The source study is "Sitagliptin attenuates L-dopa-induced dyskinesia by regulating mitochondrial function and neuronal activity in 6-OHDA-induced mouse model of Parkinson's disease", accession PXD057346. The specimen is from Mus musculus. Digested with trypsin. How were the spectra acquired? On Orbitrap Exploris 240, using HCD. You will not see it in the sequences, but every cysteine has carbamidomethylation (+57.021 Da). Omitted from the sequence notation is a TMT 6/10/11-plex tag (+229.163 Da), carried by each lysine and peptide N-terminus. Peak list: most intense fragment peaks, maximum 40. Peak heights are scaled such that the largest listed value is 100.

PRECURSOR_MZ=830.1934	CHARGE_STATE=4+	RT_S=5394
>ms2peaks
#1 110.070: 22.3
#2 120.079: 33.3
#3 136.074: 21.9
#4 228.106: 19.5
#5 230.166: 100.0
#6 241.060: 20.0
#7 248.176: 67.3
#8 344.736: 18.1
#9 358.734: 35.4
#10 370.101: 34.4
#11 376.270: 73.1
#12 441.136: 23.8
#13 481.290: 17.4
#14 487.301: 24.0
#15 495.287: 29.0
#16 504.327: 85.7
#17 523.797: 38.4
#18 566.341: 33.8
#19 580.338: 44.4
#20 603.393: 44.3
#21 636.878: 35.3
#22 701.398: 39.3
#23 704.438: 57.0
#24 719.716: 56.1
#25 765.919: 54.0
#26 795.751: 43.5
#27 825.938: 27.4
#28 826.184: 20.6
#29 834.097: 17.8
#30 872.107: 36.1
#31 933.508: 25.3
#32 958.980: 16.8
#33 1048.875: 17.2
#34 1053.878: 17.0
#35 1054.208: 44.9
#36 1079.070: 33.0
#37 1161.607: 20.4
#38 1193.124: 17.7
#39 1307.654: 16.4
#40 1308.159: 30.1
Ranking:
  KEWSGLLEELARNGDIDNDTVQK (near certain)
PTMs: only the fixed ones
Calculated monoisotopic mass: 3316.7872 Da
Precursor error: -12.9 ppm
Explained intensity: 71%
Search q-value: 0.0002
Protein: ATP-dependent 6-phosphofructokinase, platelet type (Pfkp, Q9WUA3)
Residues: 138-160
Organism: Mus musculus
Stretches of unproven order: K1-E2, W3-S4, L10-D15, I16-D17, N18-D19
Peaks accounted for:
230.166: whole tag
358.734: b2²⁺
376.270: y1
487.301: y2-NH3
495.287: b4²⁺
504.327: y2
523.797: b5²⁺
580.338: b6²⁺
603.393: y3
636.878: b7²⁺
701.398: b8²⁺
704.438: y4
719.716: b15³⁺
765.919: b9²⁺
795.751: b17³⁺
825.938: precursor-NH3⁴⁺
826.184: precursor-NH3⁴⁺ iso1
872.107: b19³⁺
933.508: y6
958.980: y15²⁺
1079.070: b15²⁺
1161.607: y8
1193.124: b17²⁺
1307.654: b19²⁺
1308.159: b19²⁺ iso1